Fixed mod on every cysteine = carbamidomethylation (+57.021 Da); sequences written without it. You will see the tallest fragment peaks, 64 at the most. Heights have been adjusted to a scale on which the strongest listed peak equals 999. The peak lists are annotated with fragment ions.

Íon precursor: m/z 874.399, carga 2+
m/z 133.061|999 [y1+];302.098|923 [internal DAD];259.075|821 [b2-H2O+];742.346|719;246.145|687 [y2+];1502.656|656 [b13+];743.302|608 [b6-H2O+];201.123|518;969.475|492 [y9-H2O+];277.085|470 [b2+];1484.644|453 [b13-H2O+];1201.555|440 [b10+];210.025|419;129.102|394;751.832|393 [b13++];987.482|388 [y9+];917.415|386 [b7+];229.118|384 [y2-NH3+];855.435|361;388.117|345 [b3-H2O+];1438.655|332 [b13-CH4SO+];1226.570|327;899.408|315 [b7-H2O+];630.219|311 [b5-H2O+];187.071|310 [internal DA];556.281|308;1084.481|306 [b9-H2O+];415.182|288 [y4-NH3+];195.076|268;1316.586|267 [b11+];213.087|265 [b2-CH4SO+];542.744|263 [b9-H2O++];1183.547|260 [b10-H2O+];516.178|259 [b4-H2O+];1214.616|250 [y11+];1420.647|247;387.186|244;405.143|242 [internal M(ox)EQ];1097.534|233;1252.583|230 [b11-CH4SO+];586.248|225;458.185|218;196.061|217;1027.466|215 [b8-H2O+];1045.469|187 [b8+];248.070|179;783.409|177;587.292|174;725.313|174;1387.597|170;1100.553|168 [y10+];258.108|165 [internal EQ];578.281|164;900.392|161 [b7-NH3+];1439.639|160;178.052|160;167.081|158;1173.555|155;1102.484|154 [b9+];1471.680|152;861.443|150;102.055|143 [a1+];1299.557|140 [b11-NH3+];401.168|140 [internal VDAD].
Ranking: {"EM(ox)EQNLRQGVDADIN": "very high, 99%"}
Chemical formula: C69H114N22O29S; Theoretical neutral mass: 1746.7843 Da; Backbone bonds with an ion: 11 of 14; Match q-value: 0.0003; Neutral mass: 1746.783 Da; Specificity: one end was not made by the enzyme; Order not fixed by the main ion series: E1-M2, E3-Q4, A12-D13

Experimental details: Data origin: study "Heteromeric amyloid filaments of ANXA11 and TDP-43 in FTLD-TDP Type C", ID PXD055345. Material from Homo sapiens was analysed. Sample conditions: material: prefrontal cortex, sarkosyl-insoluble filament extract; clinical group: FTLD-TDP type C; extract: sarkosyl-insoluble, chymotrypsin digest; fraction: 1. Enzymatic digestion was performed using chymotrypsin. Spectra were acquired by HCD fragmentation; the instrument was Q Exactive Plus.